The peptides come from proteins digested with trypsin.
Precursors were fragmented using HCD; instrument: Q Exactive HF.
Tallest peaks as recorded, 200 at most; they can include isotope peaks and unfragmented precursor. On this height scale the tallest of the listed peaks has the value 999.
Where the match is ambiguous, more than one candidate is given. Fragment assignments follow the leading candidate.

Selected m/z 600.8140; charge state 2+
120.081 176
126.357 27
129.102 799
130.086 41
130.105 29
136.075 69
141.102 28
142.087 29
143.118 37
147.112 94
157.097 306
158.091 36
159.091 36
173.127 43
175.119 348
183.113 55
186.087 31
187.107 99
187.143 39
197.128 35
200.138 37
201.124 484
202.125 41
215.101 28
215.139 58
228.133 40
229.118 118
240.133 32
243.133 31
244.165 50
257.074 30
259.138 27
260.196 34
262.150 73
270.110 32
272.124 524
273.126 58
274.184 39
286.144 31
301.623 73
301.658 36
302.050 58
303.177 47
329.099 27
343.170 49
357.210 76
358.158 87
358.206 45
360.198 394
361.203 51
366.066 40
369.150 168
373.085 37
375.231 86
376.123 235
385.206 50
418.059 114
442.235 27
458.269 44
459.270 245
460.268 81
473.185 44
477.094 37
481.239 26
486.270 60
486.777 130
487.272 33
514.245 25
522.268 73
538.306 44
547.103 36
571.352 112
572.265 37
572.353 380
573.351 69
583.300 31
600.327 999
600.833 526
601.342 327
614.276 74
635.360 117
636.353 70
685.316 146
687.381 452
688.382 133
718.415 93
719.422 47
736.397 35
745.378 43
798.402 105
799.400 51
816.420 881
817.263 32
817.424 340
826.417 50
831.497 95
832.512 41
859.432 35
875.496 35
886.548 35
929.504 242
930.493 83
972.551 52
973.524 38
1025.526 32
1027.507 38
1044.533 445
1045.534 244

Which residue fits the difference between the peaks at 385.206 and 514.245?
The gap equals 129.039 and corresponds to glutamate (E), which has a residue mass of 129.043.

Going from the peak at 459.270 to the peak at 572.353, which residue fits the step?
Spacing 113.083 -> leucine or isoleucine (L/I), residue mass 113.084.

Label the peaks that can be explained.
m/z 175.119: y1+
m/z 303.177: y2+
m/z 360.198: y3+
m/z 459.270: y4+
m/z 572.353: y5+
m/z 687.381: y6+
m/z 816.420: y7+
m/z 929.504: y8+
m/z 1044.533: y9+
m/z 157.097: b2+
m/z 272.124: b3+
m/z 385.206: b4+
m/z 514.245: b5+
m/z 158.091: y1-NH3+
m/z 343.170: y3-NH3+
m/z 442.235: y4-NH3+
m/z 798.402: y7-H2O+
m/z 1027.507: y9-NH3+
m/z 129.102: a2+
m/z 186.087: internal GQ
m/z 187.107: internal VD-CO
m/z 201.124: internal DI-CO
m/z 215.101: internal VD
m/z 215.139: internal IE-CO
m/z 229.118: internal DI
m/z 243.133: internal IE
m/z 358.158: internal DIE
m/z 473.185: internal DIED
m/z 130.105: a2+ 13C
m/z 202.125: internal DI-CO 13C
m/z 273.126: b3+ 13C
m/z 361.203: y3+ 13C
m/z 573.351: y5+ 13C
m/z 688.382: y6+ 13C
m/z 799.400: y7-H2O+ 13C
m/z 817.424: y7+ 13C
m/z 1045.534: y9+ 13C

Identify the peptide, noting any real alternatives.
#1 GVDIEDLVGQR [very strong, 99%]